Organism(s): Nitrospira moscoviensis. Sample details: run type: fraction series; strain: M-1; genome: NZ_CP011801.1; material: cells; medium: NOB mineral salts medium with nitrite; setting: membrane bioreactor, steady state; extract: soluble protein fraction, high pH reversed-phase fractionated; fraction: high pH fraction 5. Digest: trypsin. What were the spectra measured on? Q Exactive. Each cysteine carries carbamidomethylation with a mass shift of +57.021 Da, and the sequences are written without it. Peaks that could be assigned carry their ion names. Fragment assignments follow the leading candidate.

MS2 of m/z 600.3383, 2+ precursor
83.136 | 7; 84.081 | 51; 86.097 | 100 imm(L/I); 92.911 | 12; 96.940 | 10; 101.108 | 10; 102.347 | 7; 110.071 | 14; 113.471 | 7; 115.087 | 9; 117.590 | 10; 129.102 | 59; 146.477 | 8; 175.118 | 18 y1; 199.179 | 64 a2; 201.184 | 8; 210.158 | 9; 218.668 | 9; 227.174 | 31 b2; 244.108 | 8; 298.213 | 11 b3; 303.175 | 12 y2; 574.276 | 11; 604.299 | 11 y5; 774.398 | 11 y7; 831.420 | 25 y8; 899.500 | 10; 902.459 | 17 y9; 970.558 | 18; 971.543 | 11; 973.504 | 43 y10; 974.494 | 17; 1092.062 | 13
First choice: LIAAGGLTAEQR
P(correct): 99%
Calculated mass: 1198.6670 Da
Precursor error: -4.1 ppm
Share of listed intensity explained: 52%
Protein's organism: Nitrospira moscoviensis
Observed mass: 1198.662 Da
Residues whose order the peaks leave open: G6-L7, T8-E10